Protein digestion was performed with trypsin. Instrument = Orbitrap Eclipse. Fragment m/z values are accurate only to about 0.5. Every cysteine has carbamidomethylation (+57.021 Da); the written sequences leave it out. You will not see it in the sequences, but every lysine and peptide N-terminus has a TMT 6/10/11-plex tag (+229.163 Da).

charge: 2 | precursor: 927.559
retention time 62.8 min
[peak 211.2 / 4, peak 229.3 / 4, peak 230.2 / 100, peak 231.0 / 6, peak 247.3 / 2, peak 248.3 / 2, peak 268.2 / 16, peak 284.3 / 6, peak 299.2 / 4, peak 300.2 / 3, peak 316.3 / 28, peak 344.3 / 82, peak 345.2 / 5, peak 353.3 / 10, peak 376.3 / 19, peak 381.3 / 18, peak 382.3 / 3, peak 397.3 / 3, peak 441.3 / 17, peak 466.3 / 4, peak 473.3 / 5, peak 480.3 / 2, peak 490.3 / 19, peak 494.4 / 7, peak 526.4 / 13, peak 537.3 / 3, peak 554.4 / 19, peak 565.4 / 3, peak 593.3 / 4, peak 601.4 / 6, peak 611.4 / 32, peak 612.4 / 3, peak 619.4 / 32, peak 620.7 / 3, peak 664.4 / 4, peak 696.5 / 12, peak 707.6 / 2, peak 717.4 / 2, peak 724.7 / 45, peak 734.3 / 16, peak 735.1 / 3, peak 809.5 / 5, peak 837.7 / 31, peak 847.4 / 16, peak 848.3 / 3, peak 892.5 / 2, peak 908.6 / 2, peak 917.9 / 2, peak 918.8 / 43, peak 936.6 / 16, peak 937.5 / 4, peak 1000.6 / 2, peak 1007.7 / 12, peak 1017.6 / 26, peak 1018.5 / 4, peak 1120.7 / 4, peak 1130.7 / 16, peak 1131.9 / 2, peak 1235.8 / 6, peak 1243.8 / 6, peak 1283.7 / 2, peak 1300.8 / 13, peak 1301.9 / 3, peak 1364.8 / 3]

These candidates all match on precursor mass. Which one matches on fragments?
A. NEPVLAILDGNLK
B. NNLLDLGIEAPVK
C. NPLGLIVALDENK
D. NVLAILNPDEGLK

Candidate C.

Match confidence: 0.99
Explained peaks:
b(1)+	344.3
b(5)+	724.7
prec-H2O++	918.8
b(4)+	611.4
y(3)+	619.4
b(6)+	837.7
a(1)+	316.3
y(7)+	1017.6
y(1)+	376.3
b(3)+	554.4
y(2)+	490.3
b(2)+	441.3
b(7)+	936.6
y(4)+	734.3
y(8)+	1130.7
y(5)+	847.4
y(10)+	1300.8
a(3)+	526.4
a(5)+	696.5
b(8)+	1007.7
b(10)+	1235.8
y(3)-H2O+	601.4
y(9)+	1243.8
a(6)+	809.5
y(2)-NH3+	473.3
y(7)+ isotope	1018.5
b(7)+ isotope	937.5
b(9)+	1120.7
b(4)-H2O+	593.3
b(3)-NH3+	537.3
y(4)+ isotope	735.1
b(4)+ isotope	612.4
y(5)+ isotope	848.3
y(10)+ isotope	1301.9
b(11)+	1364.8
y(8)+ isotope	1131.9
y(7)-NH3+	1000.6
y(4)-NH3+	717.4